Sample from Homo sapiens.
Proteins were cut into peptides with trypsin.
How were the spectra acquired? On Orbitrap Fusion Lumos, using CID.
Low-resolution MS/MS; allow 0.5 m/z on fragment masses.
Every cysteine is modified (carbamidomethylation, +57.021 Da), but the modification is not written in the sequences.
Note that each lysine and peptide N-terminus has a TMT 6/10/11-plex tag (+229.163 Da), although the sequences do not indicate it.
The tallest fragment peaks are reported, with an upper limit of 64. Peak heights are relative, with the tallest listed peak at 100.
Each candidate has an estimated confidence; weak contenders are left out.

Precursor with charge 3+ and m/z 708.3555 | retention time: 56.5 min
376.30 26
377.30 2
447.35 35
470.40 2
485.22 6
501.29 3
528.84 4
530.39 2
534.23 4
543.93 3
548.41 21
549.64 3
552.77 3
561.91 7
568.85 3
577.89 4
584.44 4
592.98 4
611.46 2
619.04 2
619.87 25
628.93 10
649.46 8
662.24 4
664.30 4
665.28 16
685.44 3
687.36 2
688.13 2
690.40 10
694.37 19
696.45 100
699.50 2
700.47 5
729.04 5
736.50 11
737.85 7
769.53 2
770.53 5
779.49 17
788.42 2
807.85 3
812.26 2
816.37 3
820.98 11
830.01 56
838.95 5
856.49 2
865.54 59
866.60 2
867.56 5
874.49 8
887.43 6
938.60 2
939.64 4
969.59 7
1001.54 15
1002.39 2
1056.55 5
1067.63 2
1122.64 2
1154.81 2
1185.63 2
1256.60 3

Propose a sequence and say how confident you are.
ENPDMANPSAMSTTAK
How sure: near certain
Next best: n/a

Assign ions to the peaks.
376.30 y1 +K; 447.35 y2 +A; 548.41 y3 +T; 649.46 y4 +T; 736.50 y5 +S; 867.56 y6 +M; 938.60 y7 +A; 1122.64 y9 +PS; 561.91 y9++; 619.04 y10++ +N; 816.37 b5; 887.43 b6 +A; 1001.54 b7 +N; 1185.63 b9 +PS; 1256.60 b10 +A; 628.93 b10++; 694.37 b11++ +M; 737.85 b12++ +S; 838.95 b14++ +TT; 619.87 b10-H2O++; 779.49 b13-H2O++; 830.01 b14-H2O++; 865.54 b15-H2O++; 377.30 y1 13C; 1002.39 b7 13C

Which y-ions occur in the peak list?
y1, y2, y3, y4, y5, y6, y7, y9 and y10.

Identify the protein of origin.
Sterile alpha motif domain-containing protein 9 (SAMD9, Q5K651), residues 118 to 133.

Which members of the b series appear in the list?
b5, b6, b7, b9, b10, b11, b12 and b14.